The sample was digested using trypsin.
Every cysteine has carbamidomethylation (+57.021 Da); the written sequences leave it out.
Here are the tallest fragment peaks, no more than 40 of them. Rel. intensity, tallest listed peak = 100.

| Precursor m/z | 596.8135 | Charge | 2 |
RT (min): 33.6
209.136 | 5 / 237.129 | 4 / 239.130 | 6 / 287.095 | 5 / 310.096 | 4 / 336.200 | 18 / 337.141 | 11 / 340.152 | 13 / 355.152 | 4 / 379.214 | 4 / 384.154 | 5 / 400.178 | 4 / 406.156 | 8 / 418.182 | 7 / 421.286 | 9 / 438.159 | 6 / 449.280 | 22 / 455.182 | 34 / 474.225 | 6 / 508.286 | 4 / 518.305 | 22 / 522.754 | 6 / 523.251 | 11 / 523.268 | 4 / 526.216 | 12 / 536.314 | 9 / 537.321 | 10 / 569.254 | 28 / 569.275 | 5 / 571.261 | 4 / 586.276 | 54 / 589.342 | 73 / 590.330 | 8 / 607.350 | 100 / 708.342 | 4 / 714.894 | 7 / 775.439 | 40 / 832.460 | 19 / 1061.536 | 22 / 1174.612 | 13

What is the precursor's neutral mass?
The neutral mass is 1191.612 Da, from (m/z − 1.00728) × 2.

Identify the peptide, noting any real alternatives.
HVVISAPAGNDL - confident

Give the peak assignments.
209.136 (a2) | 237.129 (b2) | 287.095 (int. GND) | 336.200 (b3) | 379.214 (b8-H2O^2) | 400.178 (y4-H2O) | 421.286 (a4) | 449.280 (b4) | 455.182 (int. PAGND) | 518.305 (b5-H2O) | 522.754 (b11-NH3^2) | 536.314 (b5) | 569.254 (y6-NH3) | 586.276 (y6) | 589.342 (b6-H2O) | 607.350 (b6) | 775.439 (b8) | 832.460 (b9) | 1061.536 (b11)

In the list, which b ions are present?
b2, b3, b4, b5, b6, b8, b9 and b11.

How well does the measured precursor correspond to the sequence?
-10.3 ppm, based on a calculated m/z of 596.8197.